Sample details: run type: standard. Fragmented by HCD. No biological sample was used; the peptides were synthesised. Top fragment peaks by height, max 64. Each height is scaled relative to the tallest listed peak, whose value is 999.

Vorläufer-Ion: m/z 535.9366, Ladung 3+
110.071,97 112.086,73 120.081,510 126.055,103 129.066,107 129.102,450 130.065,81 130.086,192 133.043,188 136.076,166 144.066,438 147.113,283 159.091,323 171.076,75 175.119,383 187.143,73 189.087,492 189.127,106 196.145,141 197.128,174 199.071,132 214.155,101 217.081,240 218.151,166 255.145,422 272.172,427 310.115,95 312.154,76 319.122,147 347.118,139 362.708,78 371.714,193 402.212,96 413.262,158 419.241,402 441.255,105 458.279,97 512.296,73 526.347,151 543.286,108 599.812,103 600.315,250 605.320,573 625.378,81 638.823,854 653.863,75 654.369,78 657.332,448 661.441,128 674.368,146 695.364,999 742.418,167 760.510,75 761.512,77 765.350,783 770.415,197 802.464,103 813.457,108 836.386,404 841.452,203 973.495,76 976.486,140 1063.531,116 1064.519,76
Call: DTLGRNIAC[Carbamidomethyl]WFPR
Conf.: 0.99
Could also be: none found
PTMs: carbamidomethylation on C9 | Precursor error: -0.1 ppm | Matched intensity: 64%
What each peak is: 695.364 y11(2+); 638.823 y10(2+); 765.350 y5; 605.320 y4; 120.081 imm(F); 189.087 a2; 657.332 b6; 272.172 y2; 255.145 y2-NH3; 836.386 y6; 419.241 y3; 175.119 y1; 159.091 imm(W); 217.081 b2; 841.452 b8; 770.415 b7; 133.043 imm(C(cam)); 742.418 a7; 319.122 internal-C[Carbamidomethyl]W-CO; 347.118 internal-C[Carbamidomethyl]W; 199.071 b2-H2O; 813.457 a8; 543.286 b5; 441.255 internal-LGRN; 402.212 y3-NH3; 312.154 b3-H2O; 112.086 imm(R-NH3)